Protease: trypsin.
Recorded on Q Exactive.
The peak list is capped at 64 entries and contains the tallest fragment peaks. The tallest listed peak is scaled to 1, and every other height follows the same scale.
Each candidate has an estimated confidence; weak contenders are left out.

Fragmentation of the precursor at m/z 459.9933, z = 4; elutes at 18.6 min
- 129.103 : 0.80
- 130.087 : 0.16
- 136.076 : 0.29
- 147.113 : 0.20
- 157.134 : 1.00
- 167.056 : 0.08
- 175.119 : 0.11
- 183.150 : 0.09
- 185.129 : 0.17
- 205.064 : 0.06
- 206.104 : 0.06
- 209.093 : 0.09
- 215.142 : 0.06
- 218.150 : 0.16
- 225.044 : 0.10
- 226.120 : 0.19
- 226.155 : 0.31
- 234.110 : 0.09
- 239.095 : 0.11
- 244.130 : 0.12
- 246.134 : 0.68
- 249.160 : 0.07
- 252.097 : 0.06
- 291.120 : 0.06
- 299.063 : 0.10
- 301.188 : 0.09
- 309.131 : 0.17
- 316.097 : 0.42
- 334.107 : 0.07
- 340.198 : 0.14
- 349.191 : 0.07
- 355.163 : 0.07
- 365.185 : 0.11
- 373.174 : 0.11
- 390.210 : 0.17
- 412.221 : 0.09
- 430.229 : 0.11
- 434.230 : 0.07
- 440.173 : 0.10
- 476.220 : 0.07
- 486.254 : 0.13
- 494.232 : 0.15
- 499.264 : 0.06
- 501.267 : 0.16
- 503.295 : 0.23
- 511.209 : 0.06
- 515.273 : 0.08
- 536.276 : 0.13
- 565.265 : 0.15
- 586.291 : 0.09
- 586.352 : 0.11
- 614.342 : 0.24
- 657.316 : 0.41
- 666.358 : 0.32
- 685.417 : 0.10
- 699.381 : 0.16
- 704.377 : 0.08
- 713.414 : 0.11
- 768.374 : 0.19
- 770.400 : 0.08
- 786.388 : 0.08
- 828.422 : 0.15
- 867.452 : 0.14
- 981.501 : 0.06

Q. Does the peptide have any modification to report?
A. Yes, as follows: oxidation on M5.

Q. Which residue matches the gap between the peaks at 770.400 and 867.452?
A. For a gap of 97.052, the match is proline (P), with residue mass 97.053.

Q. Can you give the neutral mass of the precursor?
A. 1835.944 Da, which is the difference m/z − 1.00728 multiplied by 4.

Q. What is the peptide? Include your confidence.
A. AIEGM[Oxidation]LPKNPLGNHMAK
Match confidence: secure
Competing matches: none found

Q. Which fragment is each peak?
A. y1+ (147.11), y2+ (218.15), y3+ (349.19), y4+ (486.25), y6+ (657.32), y7+ (770.40), y8+ (867.45), y8++ (434.23), y9+ (981.50), b2+ (185.13), y1-H2O+ (129.10), y1-NH3+ (130.09), a2+ (157.13), internal GNH (309.13), internal EGM[Oxidation]-H2O (316.10), internal EGM[Oxidation] (334.11), internal PKN (340.20), internal GNHM (440.17)
Looks chimeric with: DKELSGLRGDLSAEM[Oxidation]AK (4+, m/z 459.74): b2+ (244.13), y3+ (365.19), b3+ (373.17), y4+ (494.23), y5+ (565.27)